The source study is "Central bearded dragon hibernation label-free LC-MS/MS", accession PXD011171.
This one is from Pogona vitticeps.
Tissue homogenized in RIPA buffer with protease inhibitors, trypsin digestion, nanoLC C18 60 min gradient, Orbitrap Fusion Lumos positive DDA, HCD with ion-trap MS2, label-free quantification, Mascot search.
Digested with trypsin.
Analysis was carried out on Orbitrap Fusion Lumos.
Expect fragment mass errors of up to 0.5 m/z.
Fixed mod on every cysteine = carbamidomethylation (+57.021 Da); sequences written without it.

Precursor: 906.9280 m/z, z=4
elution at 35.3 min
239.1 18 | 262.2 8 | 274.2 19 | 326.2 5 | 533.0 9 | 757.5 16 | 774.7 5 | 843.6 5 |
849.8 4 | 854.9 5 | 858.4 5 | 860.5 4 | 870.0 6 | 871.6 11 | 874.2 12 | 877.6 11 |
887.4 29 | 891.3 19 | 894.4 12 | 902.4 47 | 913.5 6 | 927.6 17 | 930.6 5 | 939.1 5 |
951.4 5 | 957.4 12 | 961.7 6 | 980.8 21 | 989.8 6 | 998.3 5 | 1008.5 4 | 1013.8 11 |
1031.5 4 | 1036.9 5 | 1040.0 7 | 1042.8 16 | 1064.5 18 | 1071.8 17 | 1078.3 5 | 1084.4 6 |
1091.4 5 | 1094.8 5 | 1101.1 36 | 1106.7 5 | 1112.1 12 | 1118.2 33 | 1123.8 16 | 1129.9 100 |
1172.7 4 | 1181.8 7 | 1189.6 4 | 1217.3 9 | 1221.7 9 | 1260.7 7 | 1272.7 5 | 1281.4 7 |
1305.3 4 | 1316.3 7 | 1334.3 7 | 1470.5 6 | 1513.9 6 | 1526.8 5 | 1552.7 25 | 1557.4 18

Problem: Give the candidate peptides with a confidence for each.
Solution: THSSSSVGSGESSQTRSQSSNPGEAKHGIPEAADVR (0.99)

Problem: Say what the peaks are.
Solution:
1129.9: y34^3
902.4: precursor-18^4
1118.2: b34^3
887.4: b10
980.8: y29^3
274.2: y2
239.1: b2
1064.5: y10
1071.8: y32^3
927.6: y9
1042.8: y31^3
757.5: y7
1013.8: y30^3
1217.3: b25^2
533.0: y10^2
1040.0: b21^2
1281.4: b26^2
1181.8: b24^2
1470.5: y29^2
930.6: b19-18^2
326.2: b3
1305.3: y25^2

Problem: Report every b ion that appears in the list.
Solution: b2, b3, b10, b21, b24, b25, b26 and b34.

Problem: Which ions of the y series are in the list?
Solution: y2, y7, y9, y10, y25, y29, y30, y31, y32 and y34.

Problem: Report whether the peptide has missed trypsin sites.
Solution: 2 in total, after R16 and K26.